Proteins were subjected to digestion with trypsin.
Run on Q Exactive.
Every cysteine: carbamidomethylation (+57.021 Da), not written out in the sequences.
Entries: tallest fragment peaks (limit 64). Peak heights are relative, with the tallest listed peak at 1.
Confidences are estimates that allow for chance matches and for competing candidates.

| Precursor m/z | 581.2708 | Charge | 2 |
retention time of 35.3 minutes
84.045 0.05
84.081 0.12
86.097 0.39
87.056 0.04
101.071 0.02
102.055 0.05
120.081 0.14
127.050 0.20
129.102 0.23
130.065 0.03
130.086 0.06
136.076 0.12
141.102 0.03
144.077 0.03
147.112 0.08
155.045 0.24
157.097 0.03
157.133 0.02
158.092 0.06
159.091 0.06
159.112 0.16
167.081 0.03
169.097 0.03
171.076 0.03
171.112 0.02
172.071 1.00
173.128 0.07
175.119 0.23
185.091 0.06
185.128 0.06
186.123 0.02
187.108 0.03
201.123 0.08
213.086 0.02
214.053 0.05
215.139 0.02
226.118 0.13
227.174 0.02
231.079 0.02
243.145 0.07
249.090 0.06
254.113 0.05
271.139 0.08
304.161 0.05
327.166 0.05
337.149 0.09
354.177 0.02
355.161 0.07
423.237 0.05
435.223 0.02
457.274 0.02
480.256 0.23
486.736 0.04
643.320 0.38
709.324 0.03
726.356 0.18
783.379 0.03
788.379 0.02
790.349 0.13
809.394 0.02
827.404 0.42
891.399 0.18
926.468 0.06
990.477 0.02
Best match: GNVTMYASYR (prob. 0.90)
Theoretical neutral mass: 1160.5284 Da
Precursor mass error: -1.2 ppm
Cleavages seen: 4 of 9
Residues the ladder does not order: G1-N2, M5-Y9
Fragment ions: {"y1 +R": 175.119, "y6": 790.349, "y7 +T": 891.399, "y8 +V": 990.477, "b2 +GN": 172.071, "b3 +V": 271.139, "y1-NH3": 158.092, "y8-H2O^2": 486.736, "b2-NH3": 155.045, "b3-NH3": 254.113, "b4-H2O": 354.177, "b4-NH3": 355.161, "a2": 144.077, "a3": 243.145, "immonium N": 87.056, "immonium Y": 136.076}